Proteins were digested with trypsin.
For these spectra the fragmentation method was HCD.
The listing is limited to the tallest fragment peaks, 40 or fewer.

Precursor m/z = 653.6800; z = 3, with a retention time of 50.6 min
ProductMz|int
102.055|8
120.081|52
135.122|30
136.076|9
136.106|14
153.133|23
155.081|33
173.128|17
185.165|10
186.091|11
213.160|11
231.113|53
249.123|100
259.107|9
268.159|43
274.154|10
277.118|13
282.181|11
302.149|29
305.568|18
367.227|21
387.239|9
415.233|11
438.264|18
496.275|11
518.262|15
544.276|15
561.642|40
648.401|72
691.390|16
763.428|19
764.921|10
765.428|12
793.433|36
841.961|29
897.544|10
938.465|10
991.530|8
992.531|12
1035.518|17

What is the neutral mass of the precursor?
The neutral mass is 1958.018 Da, from (m/z − 1.00728) × 3.

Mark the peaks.
153.133 y1
268.159 y2
367.227 y3
438.264 y4
648.401 y6
763.428 y7
897.544 y8
691.390 y12²⁺
764.921 y13²⁺
793.433 y14²⁺
841.961 y15²⁺
561.642 y15³⁺
277.118 b2
135.122 y1-H2O
136.106 y1-NH3
259.107 b2-H2O
102.055 a1
249.123 a2
155.081 int PG
282.181 int PLA
302.149 int FPG
415.233 int PGFL
496.275 int PLAVD
544.276 int PGFLE
120.081 F immonium
765.428 y13²⁺+i

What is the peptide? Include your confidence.
EFPGFLENQK(+6)DPLAVDK(+6) (confident, 99%)